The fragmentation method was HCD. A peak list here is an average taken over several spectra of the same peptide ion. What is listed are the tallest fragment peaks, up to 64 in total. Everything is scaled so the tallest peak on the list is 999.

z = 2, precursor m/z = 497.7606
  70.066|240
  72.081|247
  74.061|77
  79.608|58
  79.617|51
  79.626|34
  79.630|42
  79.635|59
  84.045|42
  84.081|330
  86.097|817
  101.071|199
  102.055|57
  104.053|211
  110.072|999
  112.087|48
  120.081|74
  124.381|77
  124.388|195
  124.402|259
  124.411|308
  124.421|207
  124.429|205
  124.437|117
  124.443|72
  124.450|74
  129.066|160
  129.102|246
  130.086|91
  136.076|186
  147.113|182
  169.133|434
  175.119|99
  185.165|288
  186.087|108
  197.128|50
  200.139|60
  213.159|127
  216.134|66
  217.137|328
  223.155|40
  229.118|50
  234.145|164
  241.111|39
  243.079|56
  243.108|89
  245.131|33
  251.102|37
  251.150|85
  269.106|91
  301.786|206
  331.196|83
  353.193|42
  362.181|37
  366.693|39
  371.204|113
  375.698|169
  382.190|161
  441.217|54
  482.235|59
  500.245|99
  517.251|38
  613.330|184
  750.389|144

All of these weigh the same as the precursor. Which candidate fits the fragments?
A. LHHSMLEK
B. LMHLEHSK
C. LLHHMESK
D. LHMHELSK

LMHLEHSK, labeled B.

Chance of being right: 0.99
Marked peaks: 147.113: y1, 234.145: y2, 371.204: y3, 500.245: y4, 613.330: y5, 750.389: y6, 375.698: y6^2+, 441.217: y7^2+, 245.131: b2, 382.190: b3, 129.102: y1-H2O, 130.086: y1-NH3, 216.134: y2-H2O, 353.193: y3-H2O, 482.235: y4-H2O, 366.693: y6-H2O^2+, 217.137: a2, 223.155: HL-CO internal, 241.111: MH-CO internal, 251.150: HL internal, 269.106: MH internal, 517.251: HLEH internal, 84.045: immonium E-H2O, 84.081: immonium K-NH3, 86.097: immonium L/I, 102.055: immonium E, 104.053: immonium M, 110.072: immonium H